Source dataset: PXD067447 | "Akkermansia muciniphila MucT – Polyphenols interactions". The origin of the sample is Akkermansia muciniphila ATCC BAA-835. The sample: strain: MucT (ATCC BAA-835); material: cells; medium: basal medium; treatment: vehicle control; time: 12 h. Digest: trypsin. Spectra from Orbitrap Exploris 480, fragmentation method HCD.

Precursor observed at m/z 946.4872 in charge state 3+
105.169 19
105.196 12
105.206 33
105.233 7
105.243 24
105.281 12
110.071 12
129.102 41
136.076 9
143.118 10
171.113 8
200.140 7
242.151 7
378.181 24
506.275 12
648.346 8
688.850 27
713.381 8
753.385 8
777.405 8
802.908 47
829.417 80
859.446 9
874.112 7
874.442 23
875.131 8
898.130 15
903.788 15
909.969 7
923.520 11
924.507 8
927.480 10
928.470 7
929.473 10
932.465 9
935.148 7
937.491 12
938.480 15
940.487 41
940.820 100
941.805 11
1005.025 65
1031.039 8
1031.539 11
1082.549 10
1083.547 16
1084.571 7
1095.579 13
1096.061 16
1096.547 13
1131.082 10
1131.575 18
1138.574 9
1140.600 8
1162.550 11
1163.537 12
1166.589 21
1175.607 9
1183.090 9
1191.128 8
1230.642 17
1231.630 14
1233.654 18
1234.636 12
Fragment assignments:
129.10: y1-H2O
136.08: imm(Y)
200.14: y2-H2O
378.18: y4
506.28: y5
648.35: y7
688.85: b12++
802.91: b14++
829.42: b8
859.45: b15++
909.97: b16++
940.49: p-H2O+++
940.82: p-NH3+++
1005.03: y18++
1031.04: b18++
1031.54: b18++ isotope
1131.08: b20++
1131.58: b20++ isotope
1166.59: b21++
1183.09: y22++
1230.64: b22++
1233.65: y12
Assignment: STKRPGSDLRYDLDITLEEAAKGCAK
Match confidence: 0.90
Other contenders: n/a
PTMs: none
Explained intensity: 54%
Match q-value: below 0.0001
From protein: Chaperone protein DnaJ (dnaJ, B2UL09)
Species: Akkermansia muciniphila
Observed mass: 2836.440 Da
Stretches of unproven order: S1-R4, P5-D8, L9-D12, L13-D14, L17-E18, G23-K26